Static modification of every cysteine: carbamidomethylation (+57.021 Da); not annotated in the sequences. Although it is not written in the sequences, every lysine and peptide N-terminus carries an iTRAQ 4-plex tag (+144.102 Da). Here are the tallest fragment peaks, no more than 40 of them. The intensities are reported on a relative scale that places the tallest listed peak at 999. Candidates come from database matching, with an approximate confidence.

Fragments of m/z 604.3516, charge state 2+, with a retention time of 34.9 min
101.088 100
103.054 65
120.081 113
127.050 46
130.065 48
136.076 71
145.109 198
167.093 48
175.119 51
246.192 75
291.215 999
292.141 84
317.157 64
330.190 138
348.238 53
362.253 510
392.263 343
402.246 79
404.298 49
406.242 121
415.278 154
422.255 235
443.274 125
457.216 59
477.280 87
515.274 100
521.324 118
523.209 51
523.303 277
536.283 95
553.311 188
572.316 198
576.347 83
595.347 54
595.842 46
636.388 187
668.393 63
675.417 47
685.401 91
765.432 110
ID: ANLEIMTK - confident
Modifications: only the fixed ones | Calculated mass: 1206.6886 Da | Precursor mass error: +0.1 ppm | Intensity explained: 52% | Protein: HLA class II histocompatibility antigen, DR alpha chain (HLA-DRA, P01903) | Species: Homo sapiens | Neutral mass: 1206.689 Da
What each peak is: tag ion = 145.11 | y1 = 291.22 | b2 = 330.19 | y2 = 392.26 | a3 = 415.28 | b3 = 443.27 | y3 = 523.30 | b4 = 572.32 | precursor-H2O 2+ = 595.35 | precursor-NH3 2+ = 595.84 | y4 = 636.39 | b5 = 685.40 | y5 = 765.43

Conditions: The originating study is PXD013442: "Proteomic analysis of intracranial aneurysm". In terms of species, the sample is from Homo sapiens. Sample conditions: material: brain vessel tissue; groups in itraq mix: control and three intracranial aneurysm subgroups (pooled). Digestion: trypsin. Instrument and fragmentation method: LTQ Orbitrap, HCD.